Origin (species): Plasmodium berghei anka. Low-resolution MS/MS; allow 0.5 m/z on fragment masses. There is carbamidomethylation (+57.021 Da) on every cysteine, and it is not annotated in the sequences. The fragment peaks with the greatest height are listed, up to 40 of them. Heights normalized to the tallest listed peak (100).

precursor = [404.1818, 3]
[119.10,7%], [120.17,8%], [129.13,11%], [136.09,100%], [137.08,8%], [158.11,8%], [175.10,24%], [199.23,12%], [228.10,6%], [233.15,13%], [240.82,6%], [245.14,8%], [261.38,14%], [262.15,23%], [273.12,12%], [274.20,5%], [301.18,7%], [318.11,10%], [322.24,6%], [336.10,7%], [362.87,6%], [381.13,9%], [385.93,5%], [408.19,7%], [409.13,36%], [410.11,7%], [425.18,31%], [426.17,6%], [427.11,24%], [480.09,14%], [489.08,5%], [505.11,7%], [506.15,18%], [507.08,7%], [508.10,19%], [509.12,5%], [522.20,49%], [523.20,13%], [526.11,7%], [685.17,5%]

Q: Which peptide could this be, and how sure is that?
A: ECHVYPYSR, 0.99

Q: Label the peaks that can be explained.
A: 136.09 (immonium Y), 158.11 (y1-NH3), 175.10 (y1), 245.14 (y2-NH3), 262.15 (y2), 336.10 (b5-H2O++), 408.19 (y3-NH3), 409.13 (b3-H2O), 410.11 (b3-H2O isotope), 425.18 (y3), 426.17 (y3 isotope), 427.11 (b3), 522.20 (y4), 523.20 (y4 isotope), 526.11 (b4), 685.17 (y5)

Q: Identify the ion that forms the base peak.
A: The peak at m/z 136.09 is the ion immonium Y, which here means the immonium ion of tyrosine.

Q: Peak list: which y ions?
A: y1, y2, y3, y4 and y5.

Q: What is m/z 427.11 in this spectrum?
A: The peak at m/z 427.11 is assigned to b3, which represents the first 3 residues (ECH), charge 1+.

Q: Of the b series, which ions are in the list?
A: b3 and b4.